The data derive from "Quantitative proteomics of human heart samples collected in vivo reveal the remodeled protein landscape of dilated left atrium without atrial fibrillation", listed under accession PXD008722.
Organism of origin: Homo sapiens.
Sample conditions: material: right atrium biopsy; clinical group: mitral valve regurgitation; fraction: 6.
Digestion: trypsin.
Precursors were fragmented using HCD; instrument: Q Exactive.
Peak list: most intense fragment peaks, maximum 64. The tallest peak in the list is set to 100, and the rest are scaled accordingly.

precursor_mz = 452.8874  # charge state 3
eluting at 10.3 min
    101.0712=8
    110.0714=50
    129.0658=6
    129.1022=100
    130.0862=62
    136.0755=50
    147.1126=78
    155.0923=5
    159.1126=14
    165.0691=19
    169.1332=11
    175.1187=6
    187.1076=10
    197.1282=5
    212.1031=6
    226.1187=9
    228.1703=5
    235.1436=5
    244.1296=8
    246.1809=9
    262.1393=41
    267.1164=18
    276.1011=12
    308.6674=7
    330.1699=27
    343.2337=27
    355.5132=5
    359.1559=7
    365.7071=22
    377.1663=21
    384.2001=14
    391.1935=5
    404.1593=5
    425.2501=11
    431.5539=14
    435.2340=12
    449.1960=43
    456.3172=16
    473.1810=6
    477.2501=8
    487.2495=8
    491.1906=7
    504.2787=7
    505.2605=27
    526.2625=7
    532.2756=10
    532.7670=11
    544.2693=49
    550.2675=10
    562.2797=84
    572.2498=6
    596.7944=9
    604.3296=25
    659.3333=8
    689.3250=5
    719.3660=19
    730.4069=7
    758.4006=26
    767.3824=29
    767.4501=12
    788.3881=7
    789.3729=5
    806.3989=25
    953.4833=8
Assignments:
mz,ion
147.1126,y1
262.1393,y2
377.1663,y3
505.2605,y4
604.3296,y5
384.2001,y6^2+
477.2501,y8^2+
276.1011,b2
404.1593,b3
491.1906,b4
129.1022,y1-18
130.0862,y1-17
244.1296,y2-18
359.1559,y3-18
487.2495,y4-18
532.2756,y9-18^2+
532.7670,y9-17^2+
596.7944,y10-17^2+
212.1031,b2-64
473.1810,b4-18
526.2625,b5-64
572.2498,b5-18
689.3250,b6-64
788.3881,b7-64
431.5539,p-64^3+
101.0712,immonium Q
136.0755,immonium Y
Putative peptide: M(+15.99)QQSVYVKDDK (confident, 99%)
Modified residues: oxidation on M1
Precursor error: +0.9 ppm
Intensity explained: 47%
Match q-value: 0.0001
Observed mass: 1355.640 Da